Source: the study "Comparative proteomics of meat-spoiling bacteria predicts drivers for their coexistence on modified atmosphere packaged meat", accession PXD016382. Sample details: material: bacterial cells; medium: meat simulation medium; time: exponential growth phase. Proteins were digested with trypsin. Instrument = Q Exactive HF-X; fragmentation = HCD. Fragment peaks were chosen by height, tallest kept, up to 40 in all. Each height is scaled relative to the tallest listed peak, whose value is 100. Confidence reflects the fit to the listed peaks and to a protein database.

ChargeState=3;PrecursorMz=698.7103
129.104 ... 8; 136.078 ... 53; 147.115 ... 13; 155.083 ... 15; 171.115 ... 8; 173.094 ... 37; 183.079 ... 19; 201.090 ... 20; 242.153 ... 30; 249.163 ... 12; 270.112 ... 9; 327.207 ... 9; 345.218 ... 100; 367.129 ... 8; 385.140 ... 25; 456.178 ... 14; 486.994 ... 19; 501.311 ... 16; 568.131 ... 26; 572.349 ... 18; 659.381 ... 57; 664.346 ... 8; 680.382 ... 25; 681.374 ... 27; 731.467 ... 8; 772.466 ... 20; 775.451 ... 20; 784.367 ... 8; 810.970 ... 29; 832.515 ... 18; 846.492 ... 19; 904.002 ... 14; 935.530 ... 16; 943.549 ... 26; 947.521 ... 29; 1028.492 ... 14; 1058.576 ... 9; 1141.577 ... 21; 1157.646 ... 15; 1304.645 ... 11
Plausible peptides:
1. EASDAATRPFIYLSAGVPTK 0.99
PTMs: none
Calculated mass: 2093.0793 Da
Precursor error: +14.2 ppm
Explained intensity: 74%
Bonds covered: 12 of 19
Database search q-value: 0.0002
Protein's organism: Carnobacterium maltaromaticum
Neutral mass: 2093.109 Da
Fragment assignments: 345.218 y3, 659.381 y7, 136.078 Y immonium, 173.094 a2, 242.153 y5-H2O++, 810.970 y15++, 947.521 y18++, 385.140 b4-H2O, 1141.577 b11-H2O, 772.466 y8, 775.451 y14++, 201.090 b2, 846.492 y16++, 183.079 b2-H2O, 572.349 y6, 501.311 y5, 935.530 y9, 456.178 b5-H2O, 904.002 y17++, 1028.492 b10-H2O, 147.115 y1, 1304.645 b12-H2O, 270.112 b3-H2O, 327.207 y3-H2O, 129.104 y1-H2O, 784.367 b8-H2O